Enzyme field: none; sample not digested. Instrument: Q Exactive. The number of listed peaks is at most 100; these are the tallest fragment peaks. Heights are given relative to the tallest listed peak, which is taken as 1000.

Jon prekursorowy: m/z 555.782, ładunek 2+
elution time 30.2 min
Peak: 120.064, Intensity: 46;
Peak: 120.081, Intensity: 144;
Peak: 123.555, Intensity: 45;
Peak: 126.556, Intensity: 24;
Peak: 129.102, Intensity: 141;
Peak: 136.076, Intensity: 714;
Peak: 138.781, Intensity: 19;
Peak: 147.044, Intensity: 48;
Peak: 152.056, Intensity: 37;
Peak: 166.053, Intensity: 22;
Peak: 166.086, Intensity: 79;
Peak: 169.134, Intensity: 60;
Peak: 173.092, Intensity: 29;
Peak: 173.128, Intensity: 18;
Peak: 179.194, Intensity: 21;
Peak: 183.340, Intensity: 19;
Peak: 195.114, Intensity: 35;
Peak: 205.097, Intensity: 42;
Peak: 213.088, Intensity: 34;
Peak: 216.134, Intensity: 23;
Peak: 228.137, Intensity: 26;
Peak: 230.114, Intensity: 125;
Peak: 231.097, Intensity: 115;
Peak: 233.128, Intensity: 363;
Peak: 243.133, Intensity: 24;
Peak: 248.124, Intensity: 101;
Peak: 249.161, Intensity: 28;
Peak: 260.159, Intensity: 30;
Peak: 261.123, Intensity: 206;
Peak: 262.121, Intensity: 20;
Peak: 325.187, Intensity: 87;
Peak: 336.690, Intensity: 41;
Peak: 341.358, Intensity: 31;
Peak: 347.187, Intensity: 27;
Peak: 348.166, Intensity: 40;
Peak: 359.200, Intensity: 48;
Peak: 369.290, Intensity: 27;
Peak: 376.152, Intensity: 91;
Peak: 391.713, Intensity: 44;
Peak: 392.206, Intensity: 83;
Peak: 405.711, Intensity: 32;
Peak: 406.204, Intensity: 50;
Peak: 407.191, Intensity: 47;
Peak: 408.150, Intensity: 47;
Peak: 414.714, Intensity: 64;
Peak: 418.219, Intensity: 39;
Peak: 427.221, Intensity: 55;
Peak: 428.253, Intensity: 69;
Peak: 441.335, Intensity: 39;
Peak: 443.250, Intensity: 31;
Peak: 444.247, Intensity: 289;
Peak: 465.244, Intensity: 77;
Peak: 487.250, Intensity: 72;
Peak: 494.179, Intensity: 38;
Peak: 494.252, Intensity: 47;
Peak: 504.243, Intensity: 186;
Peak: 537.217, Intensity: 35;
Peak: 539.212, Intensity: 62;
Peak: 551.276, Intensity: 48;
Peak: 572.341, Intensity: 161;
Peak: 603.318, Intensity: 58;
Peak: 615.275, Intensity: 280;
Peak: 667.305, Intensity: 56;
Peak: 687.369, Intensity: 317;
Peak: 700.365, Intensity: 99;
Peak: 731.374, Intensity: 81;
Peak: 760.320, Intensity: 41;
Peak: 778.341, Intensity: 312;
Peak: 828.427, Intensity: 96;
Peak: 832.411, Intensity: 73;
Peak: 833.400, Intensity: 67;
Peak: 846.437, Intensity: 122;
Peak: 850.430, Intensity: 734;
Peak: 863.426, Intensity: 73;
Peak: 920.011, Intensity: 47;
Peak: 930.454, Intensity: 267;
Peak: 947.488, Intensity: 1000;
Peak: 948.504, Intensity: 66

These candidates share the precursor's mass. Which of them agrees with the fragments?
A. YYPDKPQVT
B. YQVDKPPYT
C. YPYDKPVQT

C, i.e. YPYDKPVQT.

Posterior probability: 0.99
Marked peaks: y1 (120.064); immonium Y (136.076); y2-H2O (230.114); y2-NH3 (231.097); a2 (233.128); y2 (248.124); b2 (261.123); PVQ internal (325.187); y3 (347.187); PYD internal (376.152); YDK internal (407.191); y4-NH3 (427.221); y4 (444.247); y8-H2O 2+ (465.244); b8-H2O 2+ (487.250); PYDK internal (504.243); b4 (539.212); y5 (572.341); b5 (667.305); y6 (687.369); PYDKPV internal (700.365); y7-H2O (832.411); y7-NH3 (833.400); y7 (850.430); b7 (863.426); y8-NH3 (930.454); y8 (947.488)